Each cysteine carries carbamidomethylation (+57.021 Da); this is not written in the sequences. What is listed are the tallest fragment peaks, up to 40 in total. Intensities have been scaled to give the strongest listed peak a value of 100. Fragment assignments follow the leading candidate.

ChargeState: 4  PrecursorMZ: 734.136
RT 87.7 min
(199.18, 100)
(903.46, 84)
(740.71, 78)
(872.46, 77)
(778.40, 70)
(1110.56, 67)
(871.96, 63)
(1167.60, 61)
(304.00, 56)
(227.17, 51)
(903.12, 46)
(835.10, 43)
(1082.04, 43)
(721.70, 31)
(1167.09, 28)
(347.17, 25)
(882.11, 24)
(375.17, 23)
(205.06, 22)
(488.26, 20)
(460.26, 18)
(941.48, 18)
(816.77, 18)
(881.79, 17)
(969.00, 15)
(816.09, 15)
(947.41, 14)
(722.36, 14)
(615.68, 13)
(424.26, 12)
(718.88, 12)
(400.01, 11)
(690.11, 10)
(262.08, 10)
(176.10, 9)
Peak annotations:
mz,ion
871.96,y15++
969.00,y17++
1082.04,y19++
721.70,y19+++
1110.56,y20++
740.71,y20+++
1167.09,y21++
778.40,y21+++
816.09,y22+++
835.10,y23+++
903.12,y25+++
227.17,b2
488.26,b5
424.26,b5-CH4SO
199.18,a2
460.26,a5
205.06,internal GM(+15.99)
375.17,internal LGM(+15.99)G
872.46,y15++ isotope
903.46,y25+++ isotope
Candidates, best first: {"ILGM(+15.99)GIIGPEGHPLSRPEELEAEAVFR": "highly likely"}
Modified residues: oxidation on M4
Matched intensity: 74%
Source protein: Dihydropyrimidinase-related protein 1 (crmp1, A0A8M2B701)
Protein positions: 314-340
Protein's organism: Danio rerio
Precursor neutral mass: 2932.515 Da

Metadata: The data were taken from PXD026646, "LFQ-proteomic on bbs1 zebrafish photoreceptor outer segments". The sample under study is from Danio rerio. Experimental condition: material: photoreceptor outer segments (retina); genotype: bbs1 knockout; time: adult, 5 months; extract: sucrose gradient enriched outer segments. Digest: trypsin. Instrument and fragmentation method: Q Exactive HF, HCD.